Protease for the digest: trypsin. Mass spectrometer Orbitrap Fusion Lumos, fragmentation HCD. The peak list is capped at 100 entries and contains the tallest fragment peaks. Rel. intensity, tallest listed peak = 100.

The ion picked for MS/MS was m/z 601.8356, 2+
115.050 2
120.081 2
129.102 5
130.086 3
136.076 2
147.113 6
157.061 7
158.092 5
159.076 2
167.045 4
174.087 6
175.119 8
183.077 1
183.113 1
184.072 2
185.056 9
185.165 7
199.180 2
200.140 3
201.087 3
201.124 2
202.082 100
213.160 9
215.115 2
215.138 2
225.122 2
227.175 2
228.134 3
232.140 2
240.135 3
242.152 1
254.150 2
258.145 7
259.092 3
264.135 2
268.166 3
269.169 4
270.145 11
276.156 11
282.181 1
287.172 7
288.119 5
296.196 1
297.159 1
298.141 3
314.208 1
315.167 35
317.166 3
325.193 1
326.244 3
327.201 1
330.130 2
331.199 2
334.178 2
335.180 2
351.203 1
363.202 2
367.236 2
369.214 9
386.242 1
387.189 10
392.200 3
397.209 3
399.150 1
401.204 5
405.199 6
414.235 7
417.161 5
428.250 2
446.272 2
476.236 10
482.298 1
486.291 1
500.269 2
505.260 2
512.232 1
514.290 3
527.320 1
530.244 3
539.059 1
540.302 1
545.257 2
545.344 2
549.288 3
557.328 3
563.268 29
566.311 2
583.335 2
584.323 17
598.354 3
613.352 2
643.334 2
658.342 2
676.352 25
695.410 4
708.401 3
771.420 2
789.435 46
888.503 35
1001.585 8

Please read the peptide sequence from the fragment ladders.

Precursor (2+) at m/z 601.8356: neutral mass 1201.657 Da.

Stepping through the y ions from the C-terminus, beginning from water plus a proton (19.018):
y1 147.113: +128.095 = K
y2 276.156: +129.043 = E
y3 405.199: +129.043 = E
y4 476.236: +71.037 = A
y5 563.268: +87.032 = S
y6 676.352: +113.084 = L/I
y7 789.435: +113.083 = L/I
y8 888.503: +99.068 = V
y9 1001.585: +113.082 = L/I
From the last y ion to the whole peptide (MH+): 201.08 = a gap consistent with N + S

b series, reading in from the N-terminus, initial value a proton (1.007):
b2 202.082: +201.075 = a gap consistent with N + S
b3 315.167: +113.085 = L/I
b4 414.235: +99.068 = V
b5 527.320: +113.085 = L/I

These steps get as far as [gap 201.075]LVLLSAEEK, leaving the gaps open. L = Leu or Ile.

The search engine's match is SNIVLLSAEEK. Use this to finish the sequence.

201.075 Da is SN, whose residues add up to 201.075.
Peptide mass: 1201.655 Da (calculated).

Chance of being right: 99%
Annotation: 202.082 is b2; 789.435 is y7; 315.167 is b3; 888.503 is y8; 563.268 is y5; 676.352 is y6; 276.156 is y2; 387.189 is y3-H2O; 476.236 is y4; 185.056 is b2-NH3; 213.160 is int(IV); 1001.585 is y9; 287.172 is a3; 185.165 is int(IV-CO); 258.145 is y2-H2O; 414.235 is b4; 147.113 is y1; 405.199 is y3; 174.087 is a2; 129.102 is y1-H2O; 288.119 is int(SAE); 417.161 is int(SAEE); 401.204 is int(LSAE); 326.244 is int(IVL); 228.134 is int(NI); 397.209 is b4-NH3; 259.092 is int(EE); 130.086 is y1-NH3; 201.087 is int(AE); 200.140 is int(NI-CO); 298.141 is b3-NH3; 199.180 is int(LL-CO); 159.076 is int(SA); 545.257 is y5-H2O; 227.175 is int(LL); 184.072 is b2-H2O; 201.124 is int(LS); 771.420 is y7-H2O; 658.342 is y6-H2O; 330.130 is int(AEE); 183.113 is int(LS-H2O); 527.320 is b5; 386.242 is a4; 183.077 is int(AE-H2O); 297.159 is b3-H2O; 327.201 is int(NIV); 314.208 is int(LLS); 296.196 is int(LLS-H2O)